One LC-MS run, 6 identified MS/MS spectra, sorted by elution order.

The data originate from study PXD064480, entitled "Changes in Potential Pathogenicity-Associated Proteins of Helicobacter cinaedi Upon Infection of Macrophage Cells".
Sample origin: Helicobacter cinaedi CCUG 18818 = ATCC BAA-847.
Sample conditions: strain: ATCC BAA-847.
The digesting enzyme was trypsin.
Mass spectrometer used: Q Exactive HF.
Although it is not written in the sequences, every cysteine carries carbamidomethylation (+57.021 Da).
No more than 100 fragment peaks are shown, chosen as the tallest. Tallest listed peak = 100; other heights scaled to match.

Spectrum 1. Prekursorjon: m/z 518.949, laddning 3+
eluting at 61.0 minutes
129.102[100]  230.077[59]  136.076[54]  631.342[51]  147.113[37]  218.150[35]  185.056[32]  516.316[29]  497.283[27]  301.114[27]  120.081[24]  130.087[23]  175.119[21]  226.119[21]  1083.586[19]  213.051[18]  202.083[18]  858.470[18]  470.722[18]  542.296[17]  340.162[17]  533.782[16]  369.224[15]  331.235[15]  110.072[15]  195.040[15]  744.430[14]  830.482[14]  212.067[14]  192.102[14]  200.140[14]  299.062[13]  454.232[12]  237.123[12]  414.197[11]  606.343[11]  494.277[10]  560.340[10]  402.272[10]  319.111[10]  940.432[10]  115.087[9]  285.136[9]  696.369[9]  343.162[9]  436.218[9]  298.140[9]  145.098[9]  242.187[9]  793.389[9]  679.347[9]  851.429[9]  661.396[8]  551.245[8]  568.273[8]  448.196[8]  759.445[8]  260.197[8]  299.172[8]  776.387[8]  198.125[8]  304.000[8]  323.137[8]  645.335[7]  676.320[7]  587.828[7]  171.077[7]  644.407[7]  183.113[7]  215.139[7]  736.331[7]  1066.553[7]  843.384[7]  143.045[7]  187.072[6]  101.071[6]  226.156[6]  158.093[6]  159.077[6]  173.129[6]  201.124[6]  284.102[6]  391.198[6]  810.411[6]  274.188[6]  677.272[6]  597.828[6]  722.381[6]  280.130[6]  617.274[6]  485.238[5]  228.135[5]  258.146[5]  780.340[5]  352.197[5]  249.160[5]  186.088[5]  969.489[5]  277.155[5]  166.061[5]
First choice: DNLKPQNLDNALAK selected as M+1 (prob. 0.99)
PTMs: none
Calculated monoisotopic mass: 1552.8209 Da
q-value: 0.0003
Order not shown by the fragments: D1-N2, P5-Q6
Marked peaks: 101.071: immonium Q; 129.102: y1-H2O; 130.087: y1-NH3; 147.113: y1; 200.140: y2-H2O; 201.124: y2-NH3; 202.083: a2; 212.067: b2-H2O; 213.051: b2-NH3; 218.150: y2; 230.077: b2; 299.172: int NAL; 301.114: int DNA; 331.235: y3; 340.162: int PQN; 343.162: b3; 402.272: y4; 414.197: int LDNA; 454.232: b4-NH3; 516.316: y5; 533.782: y10-NH3(2+); 542.296: y10(2+); 568.273: b10-NH3(2+); 597.828: y11-NH3(2+); 606.343: y11(2+); 631.342: y6; 679.347: b6-NH3; 696.369: b6; 744.430: y7; 793.389: b7-NH3; 810.411: b7; 858.470: y8; 1066.553: y10-NH3; 1083.586: y10

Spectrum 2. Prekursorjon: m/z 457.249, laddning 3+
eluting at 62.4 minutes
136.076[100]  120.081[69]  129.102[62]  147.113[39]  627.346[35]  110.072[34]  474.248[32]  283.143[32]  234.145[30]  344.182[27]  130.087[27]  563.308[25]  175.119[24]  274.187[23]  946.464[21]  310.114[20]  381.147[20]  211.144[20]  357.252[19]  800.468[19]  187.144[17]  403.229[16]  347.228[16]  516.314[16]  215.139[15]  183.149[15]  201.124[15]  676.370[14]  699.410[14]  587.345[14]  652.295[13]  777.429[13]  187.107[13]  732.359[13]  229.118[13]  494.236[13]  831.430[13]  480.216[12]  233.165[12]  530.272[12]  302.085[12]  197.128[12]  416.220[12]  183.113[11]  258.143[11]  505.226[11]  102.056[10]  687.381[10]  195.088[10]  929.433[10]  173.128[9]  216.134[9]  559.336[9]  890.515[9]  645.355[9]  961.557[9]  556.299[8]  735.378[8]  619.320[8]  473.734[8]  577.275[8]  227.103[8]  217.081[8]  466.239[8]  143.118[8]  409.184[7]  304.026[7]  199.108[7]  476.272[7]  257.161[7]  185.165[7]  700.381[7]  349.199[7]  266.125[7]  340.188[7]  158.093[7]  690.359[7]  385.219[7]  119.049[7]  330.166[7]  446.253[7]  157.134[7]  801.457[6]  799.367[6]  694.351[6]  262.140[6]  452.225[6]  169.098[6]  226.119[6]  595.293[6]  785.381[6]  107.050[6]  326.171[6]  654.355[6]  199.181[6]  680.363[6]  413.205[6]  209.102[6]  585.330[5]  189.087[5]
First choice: VN[Deamidated]GHAITLSEISK (prob. 0.95)
PTMs: deamidation on N2
Calculated monoisotopic mass: 1368.7249 Da
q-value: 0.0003
Order not shown by the fragments: V1-H4
Marked peaks: 102.056: immonium E; 110.072: immonium H; 129.102: y1-H2O; 130.087: y1-NH3; 147.113: y1; 187.107: a2; 216.134: y2-H2O; 234.145: y2; 347.228: y3; 409.184: b4; 452.225: a5; 476.272: y4; 480.216: b5; 563.308: y5; 694.351: b7; 777.429: y7; 890.515: y8; 961.557: y9

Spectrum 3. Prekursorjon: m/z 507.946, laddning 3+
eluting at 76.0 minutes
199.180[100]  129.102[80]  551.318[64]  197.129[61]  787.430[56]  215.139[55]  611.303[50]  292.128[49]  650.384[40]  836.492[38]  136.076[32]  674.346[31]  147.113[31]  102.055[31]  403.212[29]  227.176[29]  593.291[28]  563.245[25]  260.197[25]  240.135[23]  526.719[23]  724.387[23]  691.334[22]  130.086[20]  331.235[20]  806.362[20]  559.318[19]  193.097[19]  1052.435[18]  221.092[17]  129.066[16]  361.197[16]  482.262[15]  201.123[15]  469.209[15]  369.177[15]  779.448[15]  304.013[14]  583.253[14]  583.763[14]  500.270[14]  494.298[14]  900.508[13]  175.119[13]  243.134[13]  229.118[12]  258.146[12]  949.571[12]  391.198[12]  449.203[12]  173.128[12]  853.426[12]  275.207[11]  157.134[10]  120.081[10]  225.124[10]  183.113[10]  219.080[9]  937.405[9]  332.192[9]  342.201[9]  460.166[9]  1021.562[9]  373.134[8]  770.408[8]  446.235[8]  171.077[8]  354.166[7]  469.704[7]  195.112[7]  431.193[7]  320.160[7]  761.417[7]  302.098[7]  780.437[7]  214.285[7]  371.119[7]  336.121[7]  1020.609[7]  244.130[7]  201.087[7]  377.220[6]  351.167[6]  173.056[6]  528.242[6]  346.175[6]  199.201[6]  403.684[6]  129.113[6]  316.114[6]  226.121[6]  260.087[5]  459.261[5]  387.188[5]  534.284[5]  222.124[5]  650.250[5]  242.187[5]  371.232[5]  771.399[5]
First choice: EIEKELEVGYAIK selected as M+1 (prob. 0.99)
PTMs: none
Calculated monoisotopic mass: 1519.8134 Da
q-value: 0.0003
Order not shown by the fragments: E1-I2, E3-K4, E5-E7
Marked peaks: 102.055: a1; 129.102: y1-H2O; 130.086: y1-NH3; 136.076: immonium Y; 147.113: y1; 215.139: a2; 225.124: b2-H2O; 242.187: y2-H2O; 243.134: b2; 260.197: y2; 292.128: int GYA; 320.160: int VGY; 331.235: y3; 342.201: int LEV; 354.166: b3-H2O; 369.177: int EKE-H2O; 387.188: int EKE; 391.198: int VGYA; 449.203: int EVGY; 482.262: b4-H2O; 494.298: y4; 500.270: b4; 551.318: y5; 611.303: b5-H2O; 650.384: y6; 724.387: b6-H2O; 761.417: y7-H2O; 853.426: b7-H2O; 1021.562: y9

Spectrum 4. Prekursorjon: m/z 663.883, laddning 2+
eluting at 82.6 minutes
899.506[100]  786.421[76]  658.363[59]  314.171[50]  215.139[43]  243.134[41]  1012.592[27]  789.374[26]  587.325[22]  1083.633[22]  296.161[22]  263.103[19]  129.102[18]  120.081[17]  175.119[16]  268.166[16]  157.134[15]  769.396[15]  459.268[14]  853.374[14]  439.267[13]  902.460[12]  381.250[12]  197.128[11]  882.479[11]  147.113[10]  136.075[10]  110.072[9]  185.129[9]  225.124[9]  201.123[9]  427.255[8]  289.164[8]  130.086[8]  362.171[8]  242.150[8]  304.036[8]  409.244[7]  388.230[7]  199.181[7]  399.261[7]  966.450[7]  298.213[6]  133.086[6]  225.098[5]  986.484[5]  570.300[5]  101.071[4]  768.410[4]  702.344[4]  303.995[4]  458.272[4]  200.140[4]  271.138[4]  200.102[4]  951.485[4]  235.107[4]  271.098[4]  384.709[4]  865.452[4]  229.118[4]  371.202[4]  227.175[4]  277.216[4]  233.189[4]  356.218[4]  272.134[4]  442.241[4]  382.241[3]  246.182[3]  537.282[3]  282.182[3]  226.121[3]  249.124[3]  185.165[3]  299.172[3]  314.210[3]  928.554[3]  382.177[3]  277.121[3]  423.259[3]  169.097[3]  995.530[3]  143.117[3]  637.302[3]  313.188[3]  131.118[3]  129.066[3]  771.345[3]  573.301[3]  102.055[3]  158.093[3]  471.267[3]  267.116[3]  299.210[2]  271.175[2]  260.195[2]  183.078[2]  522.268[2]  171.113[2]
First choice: ELAILQAQAVNR selected as M+1 (prob. 0.99)
PTMs: none
Calculated monoisotopic mass: 1324.7463 Da
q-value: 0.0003
Order not shown by the fragments: E1-L2
Marked peaks: 101.071: immonium Q; 102.055: a1; 143.117: int AV-CO; 157.134: int LA-CO; 158.093: y1-NH3; 171.113: int AV; 175.119: y1; 185.129: int LA; 199.181: int IL-CO; 200.102: int QA; 215.139: a2; 225.124: b2-H2O; 227.175: int IL; 242.150: int LQ; 243.134: b2; 271.138: int AQA; 272.134: y2-NH3; 289.164: y2; 296.161: b3-H2O; 298.213: int LAI; 299.172: int QAV; 313.188: int LQA; 314.171: b3; 371.202: y3-NH3; 388.230: y3; 399.261: a4; 409.244: b4-H2O; 427.255: b4; 442.241: y4-NH3; 459.268: y4; 570.300: y5-NH3; 587.325: y5; 658.363: y6; 769.396: y7-NH3; 786.421: y7; 882.479: y8-NH3; 899.506: y8; 1012.592: y9; 1083.633: y10

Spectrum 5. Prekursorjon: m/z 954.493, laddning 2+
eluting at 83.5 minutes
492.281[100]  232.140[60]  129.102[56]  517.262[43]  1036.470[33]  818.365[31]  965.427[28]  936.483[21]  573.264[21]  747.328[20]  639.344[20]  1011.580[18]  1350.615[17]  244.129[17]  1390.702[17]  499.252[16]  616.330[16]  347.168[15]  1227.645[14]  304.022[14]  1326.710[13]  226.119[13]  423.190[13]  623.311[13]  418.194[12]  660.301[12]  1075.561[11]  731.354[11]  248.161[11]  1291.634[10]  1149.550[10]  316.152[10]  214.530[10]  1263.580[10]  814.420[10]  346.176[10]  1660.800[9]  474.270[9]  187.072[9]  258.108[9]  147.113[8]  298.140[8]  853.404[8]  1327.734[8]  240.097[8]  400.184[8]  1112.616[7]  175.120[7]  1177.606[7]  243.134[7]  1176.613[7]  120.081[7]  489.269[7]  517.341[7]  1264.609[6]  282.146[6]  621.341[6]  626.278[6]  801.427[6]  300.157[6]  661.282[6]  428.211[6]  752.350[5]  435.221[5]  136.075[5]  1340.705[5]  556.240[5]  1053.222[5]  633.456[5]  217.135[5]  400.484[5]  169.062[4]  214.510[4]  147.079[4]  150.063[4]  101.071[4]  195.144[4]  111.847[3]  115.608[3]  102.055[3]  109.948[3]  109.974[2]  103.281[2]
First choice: SSDKVVDTPIIESIM[Oxidation]EK selected as M+1 (prob. 0.99)
PTMs: oxidation on M15
Calculated monoisotopic mass: 1905.9605 Da
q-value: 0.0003
Order not shown by the fragments: S1-K4, P9-I11, S13-I14, M15-E16
Marked peaks: 102.055: immonium E; 129.102: y1-H2O; 147.079: a2; 147.113: y1; 400.184: b4-H2O; 418.194: b4; 423.190: y3; 489.269: a5; 499.252: b5-H2O; 517.262: b5; 616.330: b6; 623.311: y5; 731.354: b7; 752.350: y6; 1075.561: y9; 1112.616: y10-CH4SO; 1176.613: y10; 1227.645: y11-CH4SO; 1291.634: y11; 1326.710: y12-CH4SO; 1390.702: y12

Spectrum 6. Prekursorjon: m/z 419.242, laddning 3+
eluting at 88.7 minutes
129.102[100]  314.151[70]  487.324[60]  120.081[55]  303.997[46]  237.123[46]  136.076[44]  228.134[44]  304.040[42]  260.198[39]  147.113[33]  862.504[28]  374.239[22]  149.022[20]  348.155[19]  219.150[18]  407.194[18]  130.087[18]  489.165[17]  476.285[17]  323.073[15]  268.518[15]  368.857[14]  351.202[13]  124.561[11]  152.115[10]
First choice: TYKDFILNLK selected as M+1 (prob. 0.99)
PTMs: none
Calculated monoisotopic mass: 1253.7020 Da
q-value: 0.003
Order not shown by the fragments: T1-K3, D4-I6
Marked peaks: 120.081: immonium F; 129.102: y1-H2O; 130.087: y1-NH3; 136.076: immonium Y; 147.113: y1; 228.134: int LN; 237.123: a2; 260.198: y2; 374.239: y3; 407.194: int YKD; 487.324: y4; 862.504: y7